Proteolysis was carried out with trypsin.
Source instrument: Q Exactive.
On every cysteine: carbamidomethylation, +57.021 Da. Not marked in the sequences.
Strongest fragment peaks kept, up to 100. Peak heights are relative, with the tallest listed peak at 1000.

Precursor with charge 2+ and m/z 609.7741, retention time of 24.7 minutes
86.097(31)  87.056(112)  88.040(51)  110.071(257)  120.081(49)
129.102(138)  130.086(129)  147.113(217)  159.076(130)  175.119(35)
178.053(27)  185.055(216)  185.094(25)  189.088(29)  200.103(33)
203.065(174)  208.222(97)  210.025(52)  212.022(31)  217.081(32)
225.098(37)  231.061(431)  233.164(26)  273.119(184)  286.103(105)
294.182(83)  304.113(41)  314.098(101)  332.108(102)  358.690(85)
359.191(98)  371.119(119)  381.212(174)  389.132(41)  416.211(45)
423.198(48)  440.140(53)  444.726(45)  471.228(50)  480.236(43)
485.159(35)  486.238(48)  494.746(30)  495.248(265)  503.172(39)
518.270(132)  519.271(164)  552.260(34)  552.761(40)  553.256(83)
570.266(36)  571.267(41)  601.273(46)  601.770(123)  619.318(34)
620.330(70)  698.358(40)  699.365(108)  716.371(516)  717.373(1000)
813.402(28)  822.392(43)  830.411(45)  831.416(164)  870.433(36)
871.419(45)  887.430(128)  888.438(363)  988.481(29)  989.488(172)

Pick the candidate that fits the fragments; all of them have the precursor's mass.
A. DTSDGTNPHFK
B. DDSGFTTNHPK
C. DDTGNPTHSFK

C fits best. Matched b and y ions by option: 5 for A, 5 for B and 16 for C.

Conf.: confident
Fragment matches: 147.113 -> y1 +K, 294.182 -> y2 +F, 381.212 -> y3 +S, 518.270 -> y4 +H, 619.318 -> y5 +T, 716.371 -> y6 +P, 358.690 -> y6^2, 830.411 -> y7 +N, 887.430 -> y8 +G, 988.481 -> y9 +T, 494.746 -> y9^2, 552.260 -> y10^2 +D, 231.061 -> b2 +DD, 332.108 -> b3 +T, 389.132 -> b4 +G, 503.172 -> b5 +N, 129.102 -> y1-18, 130.086 -> y1-17, 698.358 -> y6-18, 486.238 -> y9-17^2, 314.098 -> b3-18, 371.119 -> b4-18, 485.159 -> b5-18, 88.040 -> a1, 203.065 -> a2, 304.113 -> a3, 159.076 -> internal-TG, 189.088 -> internal-DT-28, 217.081 -> internal-DT, 225.098 -> internal-HS, 273.119 -> internal-TGN, 423.198 -> internal-PTHS, 570.266 -> internal-PTHSF, 87.056 -> immonium N, 110.071 -> immonium H, 120.081 -> immonium F, 552.761 -> y10^2 13C